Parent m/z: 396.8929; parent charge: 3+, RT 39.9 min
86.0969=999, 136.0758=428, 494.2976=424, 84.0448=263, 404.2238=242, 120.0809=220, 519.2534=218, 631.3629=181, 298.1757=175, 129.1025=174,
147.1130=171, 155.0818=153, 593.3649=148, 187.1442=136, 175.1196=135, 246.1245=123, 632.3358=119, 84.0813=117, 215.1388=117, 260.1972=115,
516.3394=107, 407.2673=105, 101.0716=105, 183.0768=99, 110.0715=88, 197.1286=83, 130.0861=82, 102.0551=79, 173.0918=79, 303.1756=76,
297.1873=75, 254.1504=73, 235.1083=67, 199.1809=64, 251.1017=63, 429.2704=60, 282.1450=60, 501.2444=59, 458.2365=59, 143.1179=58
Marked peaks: imm. L/I (86.10), imm. Q-17 (84.04), y3 (404.22), y4 (519.25), b3-18 (298.18), a2 (187.14), y1 (175.12), y5 (632.34), b2 (215.14), imm. Q (101.07), b2-18 (197.13), y2 (303.18), b4 (429.27), y4-18 (501.24)
Assignment: LTTLQLDTQR (probable, 90%)
PTMs: none; Formula: C50H89N15O18; Calculated monoisotopic mass: 1187.6510 Da; Precursor error: +4.9 ppm; Explained intensity: 45%; Backbone bonds with an ion: 7 of 9

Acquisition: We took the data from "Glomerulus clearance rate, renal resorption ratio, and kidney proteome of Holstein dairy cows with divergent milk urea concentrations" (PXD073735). Taxonomy: Bos taurus. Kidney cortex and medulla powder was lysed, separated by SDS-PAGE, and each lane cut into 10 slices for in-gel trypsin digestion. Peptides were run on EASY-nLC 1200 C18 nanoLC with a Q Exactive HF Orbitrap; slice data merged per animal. Experimental condition: strain: German Holstein; material: kidney cortex and medulla; medium: total mixed ration, 15% crude protein. Digestion enzyme: trypsin. Recorded on Q Exactive HF.